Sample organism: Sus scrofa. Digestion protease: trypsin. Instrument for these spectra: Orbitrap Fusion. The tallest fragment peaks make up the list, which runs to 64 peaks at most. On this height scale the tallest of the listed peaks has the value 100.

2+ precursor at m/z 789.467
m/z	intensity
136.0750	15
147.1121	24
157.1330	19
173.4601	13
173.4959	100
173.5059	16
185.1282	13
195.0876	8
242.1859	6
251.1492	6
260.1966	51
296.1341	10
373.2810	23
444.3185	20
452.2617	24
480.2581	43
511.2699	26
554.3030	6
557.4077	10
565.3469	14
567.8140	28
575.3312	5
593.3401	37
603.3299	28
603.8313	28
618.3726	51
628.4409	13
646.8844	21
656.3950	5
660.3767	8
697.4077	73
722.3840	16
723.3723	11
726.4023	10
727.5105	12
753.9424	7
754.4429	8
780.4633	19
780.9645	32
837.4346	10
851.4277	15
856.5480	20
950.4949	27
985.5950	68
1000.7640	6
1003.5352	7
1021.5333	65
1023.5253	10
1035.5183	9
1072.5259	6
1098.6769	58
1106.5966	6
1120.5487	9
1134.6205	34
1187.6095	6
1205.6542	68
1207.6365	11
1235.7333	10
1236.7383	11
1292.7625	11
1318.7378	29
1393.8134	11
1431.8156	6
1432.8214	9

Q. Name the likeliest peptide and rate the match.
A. ALTGHLEEVALALLK (prob. 99%)

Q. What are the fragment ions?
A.
147.11,y(1)
157.13,a(2)
185.13,b(2)
195.09,internal-GH
242.19,y(2)-H2O
251.15,internal-HL
260.20,y(2)
296.13,internal-TGH
373.28,y(3)
444.32,y(4)
452.26,a(5)
480.26,b(5)
511.27,b(10)++
557.41,y(5)
565.35,a(6)
567.81,b(11)++
575.33,b(6)-H2O
593.34,b(6)
603.33,b(12)++
603.83,b(12)++ isotope
618.37,y(11)++
628.44,y(6)
646.88,y(12)++
697.41,y(13)++
722.38,b(7)
727.51,y(7)
753.94,y(14)++
754.44,y(14)++ isotope
780.46,precursor-H2O++
780.96,precursor-NH3++
851.43,b(8)
856.55,y(8)
950.49,b(9)
985.60,y(9)
1003.54,b(10)-H2O
1021.53,b(10)
1098.68,y(10)
1134.62,b(11)
1205.65,b(12)
1235.73,y(11)
1236.74,y(11) isotope
1292.76,y(12)
1318.74,b(13)
1393.81,y(13)
1431.82,b(14)
1432.82,b(14) isotope

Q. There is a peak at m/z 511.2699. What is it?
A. That's b(10)++ at m/z 511.2699, in other words the first 10 residues (ALTGHLEEVA), charge 2+.